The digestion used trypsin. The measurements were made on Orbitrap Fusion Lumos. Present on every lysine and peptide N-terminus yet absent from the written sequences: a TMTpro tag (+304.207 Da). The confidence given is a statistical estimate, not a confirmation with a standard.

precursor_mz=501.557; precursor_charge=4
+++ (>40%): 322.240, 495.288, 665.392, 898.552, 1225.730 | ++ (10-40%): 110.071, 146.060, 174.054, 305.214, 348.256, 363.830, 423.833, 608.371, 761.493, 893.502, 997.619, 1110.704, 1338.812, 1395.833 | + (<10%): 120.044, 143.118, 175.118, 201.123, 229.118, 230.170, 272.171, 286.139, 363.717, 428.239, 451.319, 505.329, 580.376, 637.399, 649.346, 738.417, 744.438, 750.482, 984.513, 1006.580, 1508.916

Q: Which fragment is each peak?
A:
- y1 +R, 175.12
- y2 +P, 272.17
- y4 +GK, 761.49
- y5 +H, 898.55
- y6 +V, 997.62
- y7 +L, 1110.70
- y8 +D, 1225.73
- y9 +L, 1338.81
- y10 +G, 1395.83
- y11 +I, 1508.92
- b1 +W(+3.99), 495.29
- b2 +I, 608.37
- b3 +G, 665.39
- b5 +LD, 893.50
- b6 +L, 1006.58
- a2, 580.38
- a3, 637.40
- int. LD-CO, 201.12
- int. LD, 229.12
- int. GLD, 286.14
- Imm-H, 110.07
- whole tag, 305.21

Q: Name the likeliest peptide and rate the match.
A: W(+3.99)IGLDLVHGKPR (confidence 90%)

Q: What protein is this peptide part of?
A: T-complex protein 1 subunit alpha (Tcp1, P11983), residues 485 to 496.